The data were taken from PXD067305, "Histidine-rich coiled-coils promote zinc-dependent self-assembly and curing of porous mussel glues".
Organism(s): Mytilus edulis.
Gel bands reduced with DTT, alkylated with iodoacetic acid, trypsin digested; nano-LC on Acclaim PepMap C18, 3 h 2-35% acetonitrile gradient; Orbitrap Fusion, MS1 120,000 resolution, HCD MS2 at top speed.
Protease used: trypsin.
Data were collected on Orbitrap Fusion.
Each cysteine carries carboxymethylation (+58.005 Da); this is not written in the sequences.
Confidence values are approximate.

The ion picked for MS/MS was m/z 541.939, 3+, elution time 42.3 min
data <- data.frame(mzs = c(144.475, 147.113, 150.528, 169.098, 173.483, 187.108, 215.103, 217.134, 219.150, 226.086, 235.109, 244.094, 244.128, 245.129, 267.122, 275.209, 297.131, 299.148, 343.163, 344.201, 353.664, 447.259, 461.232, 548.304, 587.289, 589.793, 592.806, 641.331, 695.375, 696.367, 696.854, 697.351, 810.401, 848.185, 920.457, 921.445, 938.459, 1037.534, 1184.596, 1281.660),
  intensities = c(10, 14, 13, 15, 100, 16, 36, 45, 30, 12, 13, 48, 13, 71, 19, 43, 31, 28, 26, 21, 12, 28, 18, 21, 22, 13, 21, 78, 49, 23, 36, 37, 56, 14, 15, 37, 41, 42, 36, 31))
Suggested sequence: VDQPFVQDFTGDKK 99%
Mods: none
Elemental formula: C73H110N18O24
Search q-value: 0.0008
Residues the ladder does not order: V1-D2, G11-D12
Peaks accounted for: 147.113 [y(1)+]; 187.108 [a(2)+]; 215.103 [b(2)+]; 217.134 [internal-PF-CO]; 244.094 [internal-DQ]; 244.128 [internal-DK]; 245.129 [internal-PF]; 275.209 [y(2)+]; 343.163 [b(3)+]; 344.201 [internal-PFV]; 447.259 [y(4)+]; 548.304 [y(5)+]; 587.289 [b(5)+]; 592.806 [y(10)++]; 641.331 [y(11)++]; 695.375 [y(6)+]; 696.854 [y(12)-NH3++]; 697.351 [y(12)-NH3++ isotope]; 810.401 [y(7)+]; 920.457 [y(8)-H2O+]; 921.445 [y(8)-NH3+]; 938.459 [y(8)+]; 1037.534 [y(9)+]; 1184.596 [y(10)+]; 1281.660 [y(11)+]